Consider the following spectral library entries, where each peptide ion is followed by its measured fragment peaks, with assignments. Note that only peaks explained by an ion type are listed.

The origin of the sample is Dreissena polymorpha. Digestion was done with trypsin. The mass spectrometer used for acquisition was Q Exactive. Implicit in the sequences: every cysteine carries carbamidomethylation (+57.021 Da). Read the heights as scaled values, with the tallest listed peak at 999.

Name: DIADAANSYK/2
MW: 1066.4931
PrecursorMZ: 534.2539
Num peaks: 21
84.081 86 Imm-K-NH3
86.097 252 Imm-L/I
88.040 15 a1
129.102 95 y1-H2O
130.087 30 y1-NH3
136.076 65 Imm-Y
147.113 54 y1
159.077 12 internal-AD-CO
187.072 36 internal-AD
201.124 999 a2
202.082 11 internal-NS
229.118 191 b2
258.109 34 internal-ADA
310.177 38 y2
329.147 11 internal-ADAA
397.210 61 y3
494.222 13 y4-NH3
511.256 39 y4
653.327 86 y6
768.353 99 y7
839.391 205 y8
ID confidence: 99%

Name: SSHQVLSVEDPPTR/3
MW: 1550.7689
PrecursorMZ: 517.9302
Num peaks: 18
110.072 118 Imm-H
158.092 45 y1-NH3
159.113 77 internal-SV-CO
175.119 171 y1
187.108 48 internal-SV
201.124 46 internal-LS
235.640 130 y4++
266.124 48 internal-HQ
312.129 56 b3
373.219 188 y3
440.188 192 b4
470.272 999 y4
539.257 188 b5
585.294 43 y5
652.341 59 b6
714.340 53 y6
721.365 118 b7-H2O
739.369 60 b7
ID confidence: 99%

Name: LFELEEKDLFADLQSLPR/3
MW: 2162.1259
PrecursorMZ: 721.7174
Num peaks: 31
175.119 196 y1
201.124 165 internal-SL
215.139 128 internal-EL-CO
229.118 83 internal-DL
233.165 999 a2
242.151 112 internal-LQ
243.134 168 internal-EL
255.145 283 y2-NH3
261.160 512 b2
272.172 538 y2
277.119 196 internal-FE
291.671 76 y5-H2O++
334.140 80 internal-FAD
372.176 115 internal-ELE
385.256 156 y3
390.203 344 b3
472.288 855 y4
582.335 114 y5-H2O
583.321 178 y5-NH3
600.347 774 y5
713.432 590 y6
828.458 619 y7
899.495 708 y8
951.991 74 y16++
1004.494 310 b8
1046.564 485 y9
1117.581 224 b9
1159.652 199 y10
1274.673 302 y11
1402.779 97 y12
1450.711 86 b12
ID confidence: 99%